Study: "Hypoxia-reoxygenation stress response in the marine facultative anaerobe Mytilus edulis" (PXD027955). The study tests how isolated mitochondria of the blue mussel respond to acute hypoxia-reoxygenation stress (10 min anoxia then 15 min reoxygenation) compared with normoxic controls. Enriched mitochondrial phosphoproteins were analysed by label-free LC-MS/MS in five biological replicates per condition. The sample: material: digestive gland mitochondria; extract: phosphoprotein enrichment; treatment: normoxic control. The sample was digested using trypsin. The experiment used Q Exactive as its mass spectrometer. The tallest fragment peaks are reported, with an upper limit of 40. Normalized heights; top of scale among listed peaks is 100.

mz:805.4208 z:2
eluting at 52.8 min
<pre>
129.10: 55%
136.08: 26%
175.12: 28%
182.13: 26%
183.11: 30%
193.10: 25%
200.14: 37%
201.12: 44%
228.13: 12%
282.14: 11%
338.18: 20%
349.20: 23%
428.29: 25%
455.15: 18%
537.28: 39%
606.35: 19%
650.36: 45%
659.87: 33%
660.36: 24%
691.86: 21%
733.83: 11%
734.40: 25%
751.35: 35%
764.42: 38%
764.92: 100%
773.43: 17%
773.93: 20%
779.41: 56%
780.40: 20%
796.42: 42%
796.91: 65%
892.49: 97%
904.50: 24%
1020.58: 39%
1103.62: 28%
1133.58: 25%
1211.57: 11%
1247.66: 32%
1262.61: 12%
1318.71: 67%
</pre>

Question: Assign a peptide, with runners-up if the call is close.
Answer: QVAGSM[Oxidation]KLELAQYR
How sure: 99%
Other possibilities: nothing close

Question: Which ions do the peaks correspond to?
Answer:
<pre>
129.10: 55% unassigned
136.08: 26% imm Y
175.12: 28% y1+
182.13: 26% unassigned
183.11: 30% unassigned
193.10: 25% unassigned
200.14: 37% a2+
201.12: 44% unassigned
228.13: 12% b2+
282.14: 11% b3-NH3+
338.18: 20% y2+
349.20: 23% unassigned
428.29: 25% unassigned
455.15: 18% unassigned
537.28: 39% y4+
606.35: 19% unassigned
650.36: 45% y5+
659.87: 33% unassigned
660.36: 24% unassigned
691.86: 21% y12++
733.83: 11% unassigned
734.40: 25% unassigned
751.35: 35% unassigned
764.42: 38% unassigned
764.92: 100% unassigned
773.43: 17% unassigned
773.93: 20% unassigned
779.41: 56% y6+
780.40: 20% unassigned
796.42: 42% precursor-H2O++
796.91: 65% precursor-NH3++
892.49: 97% y7+
904.50: 24% unassigned
1020.58: 39% y8+
1103.62: 28% y9-CH4SO+
1133.58: 25% unassigned
1211.57: 11% unassigned
1247.66: 32% y11-CH4SO+
1262.61: 12% unassigned
1318.71: 67% y12-CH4SO+
</pre>
Probable second peptide in the scan: GYQENDAVQSAVTTK/2 at m/z 805.88, with 349.20 y3+ | 606.35 y6+ | 734.40 y7+ | 1133.58 y11+